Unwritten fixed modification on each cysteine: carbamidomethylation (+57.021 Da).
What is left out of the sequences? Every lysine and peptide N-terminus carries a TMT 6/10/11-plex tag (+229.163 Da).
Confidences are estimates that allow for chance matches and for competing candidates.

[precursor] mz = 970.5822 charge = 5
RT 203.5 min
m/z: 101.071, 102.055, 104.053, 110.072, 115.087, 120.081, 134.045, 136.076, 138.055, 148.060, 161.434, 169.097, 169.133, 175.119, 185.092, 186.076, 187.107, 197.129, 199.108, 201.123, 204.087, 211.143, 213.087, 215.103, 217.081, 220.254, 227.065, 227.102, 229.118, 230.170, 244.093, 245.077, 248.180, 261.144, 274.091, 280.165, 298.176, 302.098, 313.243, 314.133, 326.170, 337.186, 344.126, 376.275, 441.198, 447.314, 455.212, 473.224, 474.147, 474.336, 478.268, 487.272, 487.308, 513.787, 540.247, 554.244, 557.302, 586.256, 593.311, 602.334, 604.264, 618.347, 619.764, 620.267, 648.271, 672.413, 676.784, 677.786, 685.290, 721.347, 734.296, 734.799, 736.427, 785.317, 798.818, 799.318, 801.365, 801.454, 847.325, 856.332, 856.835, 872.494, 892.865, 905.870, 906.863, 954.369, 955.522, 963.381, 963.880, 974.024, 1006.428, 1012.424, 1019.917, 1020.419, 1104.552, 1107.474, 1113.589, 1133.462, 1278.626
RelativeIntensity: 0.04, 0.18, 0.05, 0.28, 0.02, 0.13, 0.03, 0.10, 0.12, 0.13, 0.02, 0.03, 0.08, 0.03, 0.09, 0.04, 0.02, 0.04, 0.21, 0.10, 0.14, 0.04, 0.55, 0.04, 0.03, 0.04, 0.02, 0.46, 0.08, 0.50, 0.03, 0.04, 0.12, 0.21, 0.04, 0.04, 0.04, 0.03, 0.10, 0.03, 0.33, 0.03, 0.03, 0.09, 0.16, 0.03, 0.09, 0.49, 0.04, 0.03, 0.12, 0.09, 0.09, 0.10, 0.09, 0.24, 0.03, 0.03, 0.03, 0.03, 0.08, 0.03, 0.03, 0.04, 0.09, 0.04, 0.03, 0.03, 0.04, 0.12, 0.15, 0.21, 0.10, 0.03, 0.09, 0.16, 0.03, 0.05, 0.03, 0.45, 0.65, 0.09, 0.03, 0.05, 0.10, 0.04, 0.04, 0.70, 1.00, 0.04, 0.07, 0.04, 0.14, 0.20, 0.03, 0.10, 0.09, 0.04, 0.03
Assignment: FSEMMDHMGGDEDVDLPEVDGADDDS[Phospho]QDS[Phospho]DDEKMPDLE
Reliability: good, 90%
Also possible: none found
Mods: phosphorylation on S26 and phosphorylation on S29 | Formula: C185[13C]8H294N44[15N]2O87P2S4 | Monoisotopic mass: 4847.8563 Da | Intensity explained: 61% | Protein's organism: Mus musculus | Order taken from the database: F1-E3, M4-H7, P17-K33, P35-D36
Annotated peaks: 148.060 -> y1 | 261.144 -> y2 | 473.224 -> y4 | 604.264 -> y5 | 593.311 -> b3 | 1107.474 -> b7 | 554.244 -> b7^2 | 619.764 -> b8^2 | 648.271 -> b9^2 | 676.784 -> b10^2 | 734.296 -> b11^2 | 798.818 -> b12^2 | 856.332 -> b13^2 | 905.870 -> b14^2 | 963.381 -> b15^2 | 1019.917 -> b16^2 | 455.212 -> y4-H2O | 586.256 -> y5-H2O | 847.325 -> b13-H2O^2 | 954.369 -> b15-H2O^2 | 244.093 -> internal DGA | 302.098 -> internal GDE | 326.170 -> internal DLP | 344.126 -> internal MPD | 441.198 -> internal PEVD | 602.334 -> internal DEK | 618.347 -> internal EKM | 101.071 -> Imm-Q | 102.055 -> Imm-E | 104.053 -> Imm-M | 110.072 -> Imm-H | 120.081 -> Imm-F | 230.170 -> tag ion | 620.267 -> b8^2 isotope | 734.799 -> b11^2 isotope | 799.318 -> b12^2 isotope | 856.835 -> b13^2 isotope | 963.880 -> b15^2 isotope | 1020.419 -> b16^2 isotope

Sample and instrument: The sample material stems from Mus musculus. Experimental condition: method: TMT labelled, phosphopeptide enrichment, LC-MS/MS. Cleavage enzyme: trypsin. Fragmentation method: HCD.